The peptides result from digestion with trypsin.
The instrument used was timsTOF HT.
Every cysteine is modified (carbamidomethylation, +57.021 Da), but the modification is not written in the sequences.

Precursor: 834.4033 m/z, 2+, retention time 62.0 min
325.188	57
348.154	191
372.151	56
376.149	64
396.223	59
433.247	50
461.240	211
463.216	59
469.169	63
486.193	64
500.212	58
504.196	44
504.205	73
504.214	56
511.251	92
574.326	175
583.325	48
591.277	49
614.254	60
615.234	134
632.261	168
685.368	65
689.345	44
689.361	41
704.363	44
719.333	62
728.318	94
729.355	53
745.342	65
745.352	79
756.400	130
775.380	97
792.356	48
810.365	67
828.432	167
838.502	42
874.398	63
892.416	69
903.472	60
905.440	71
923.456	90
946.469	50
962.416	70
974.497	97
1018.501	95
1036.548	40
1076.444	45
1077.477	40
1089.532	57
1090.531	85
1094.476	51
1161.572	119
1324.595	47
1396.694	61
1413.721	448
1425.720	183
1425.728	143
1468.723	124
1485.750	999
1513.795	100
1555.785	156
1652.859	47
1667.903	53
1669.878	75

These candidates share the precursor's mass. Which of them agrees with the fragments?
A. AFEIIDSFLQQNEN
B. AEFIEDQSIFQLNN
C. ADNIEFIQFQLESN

Option A. b and y ions matched: 12 for A, 2 for B and 0 for C.

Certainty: 99%
Matched peaks:
ion	m/z
b3	348.154
QNE internal	372.151
y3	376.149
a4	433.247
b4	461.240
IDSF internal	463.216
y4-H2O	486.193
QQNE internal	500.212
y4	504.205
b5	574.326
y5-H2O	614.254
y5-NH3	615.234
y5	632.261
b6	689.345
y6-NH3	728.318
y6	745.352
y7-H2O	874.398
y7	892.416
b8-H2O	905.440
b8	923.456
y8-NH3	962.416
b9	1036.548
y9-H2O	1076.444
y9	1094.476